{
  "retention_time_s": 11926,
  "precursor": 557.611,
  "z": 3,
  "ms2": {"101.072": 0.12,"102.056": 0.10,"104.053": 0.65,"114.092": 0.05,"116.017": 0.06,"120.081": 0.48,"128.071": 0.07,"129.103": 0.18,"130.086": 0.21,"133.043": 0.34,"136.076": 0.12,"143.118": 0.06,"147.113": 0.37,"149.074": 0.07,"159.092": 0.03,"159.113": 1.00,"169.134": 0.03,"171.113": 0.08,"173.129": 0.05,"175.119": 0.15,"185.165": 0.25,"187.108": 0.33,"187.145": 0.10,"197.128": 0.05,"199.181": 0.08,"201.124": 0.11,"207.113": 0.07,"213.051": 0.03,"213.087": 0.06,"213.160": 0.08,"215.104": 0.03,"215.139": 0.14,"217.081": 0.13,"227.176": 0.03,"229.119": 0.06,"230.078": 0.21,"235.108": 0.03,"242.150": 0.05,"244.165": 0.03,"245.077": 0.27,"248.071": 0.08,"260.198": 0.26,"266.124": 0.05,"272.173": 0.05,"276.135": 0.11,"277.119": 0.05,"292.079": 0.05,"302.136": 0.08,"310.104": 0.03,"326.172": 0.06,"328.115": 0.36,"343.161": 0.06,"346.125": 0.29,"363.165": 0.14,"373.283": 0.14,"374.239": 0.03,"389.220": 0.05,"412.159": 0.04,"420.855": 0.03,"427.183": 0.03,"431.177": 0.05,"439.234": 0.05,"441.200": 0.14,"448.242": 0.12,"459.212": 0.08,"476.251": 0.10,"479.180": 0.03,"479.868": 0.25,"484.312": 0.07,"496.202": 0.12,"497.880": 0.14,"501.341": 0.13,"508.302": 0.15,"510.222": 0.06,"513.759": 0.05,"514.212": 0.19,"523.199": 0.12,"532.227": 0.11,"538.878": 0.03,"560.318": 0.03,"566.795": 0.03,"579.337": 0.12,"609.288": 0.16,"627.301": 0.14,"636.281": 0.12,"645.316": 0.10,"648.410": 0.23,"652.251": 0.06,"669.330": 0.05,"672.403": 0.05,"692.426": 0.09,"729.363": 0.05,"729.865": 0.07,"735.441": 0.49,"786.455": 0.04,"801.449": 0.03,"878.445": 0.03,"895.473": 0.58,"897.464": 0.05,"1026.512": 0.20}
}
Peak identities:
- Imm-Q, 101.072
- Imm-E, 102.056
- Imm-M, 104.053
- Imm-F, 120.081
- y1-H2O, 129.103
- y1-NH3, 130.086
- Imm-C(cam), 133.043
- y1, 147.113
- a2, 159.113
- b2, 187.108
- y3^2, 187.145
- internal TL-H2O, 197.128
- internal IL-CO, 199.181
- internal SF-CO, 207.113
- internal VD, 215.104
- internal TL, 215.139
- internal DE-CO, 217.081
- internal IL, 227.176
- internal SF, 235.108
- internal QI, 242.150
- internal DE, 245.077
- internal C[Carbamidomethyl]S, 248.071
- y2, 260.198
- internal FQ, 276.135
- internal MC[Carbamidomethyl], 292.079
- b3, 302.136
- internal DET-H2O, 328.115
- internal DET, 346.125
- internal SFQ, 363.165
- y3, 373.283
- internal FQI, 389.220
- b4, 431.177
- y7-H2O^2, 439.234
- y7^2, 448.242
- internal DETL, 459.212
- internal SFQI, 476.251
- y4-NH3, 484.312
- y4, 501.341
- y8^2, 513.759
- b5-H2O, 514.212
- internal C[Carbamidomethyl]SFQ, 523.199
- b5, 532.227
- b6-H2O, 627.301
- b6, 645.316
- y5, 648.410
- y6, 735.441
- y7-NH3, 878.445
- y7, 895.473
- y8, 1026.512
Candidate: SVDETLMC[Carbamidomethyl]SFQILK
Confidence: confident, 99%
Competing matches: n/a
Modified residues: carbamidomethylation on C8
Formula: C72H119N17O24S2
Neutral mass: 1669.811 Da
Order taken from the database: S1-V2

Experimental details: Taxon: Homo sapiens. Recorded for this sample: material: colorectal tissue, microdissected cells (FFPE); clinical group: adenoma. Frag. method: HCD.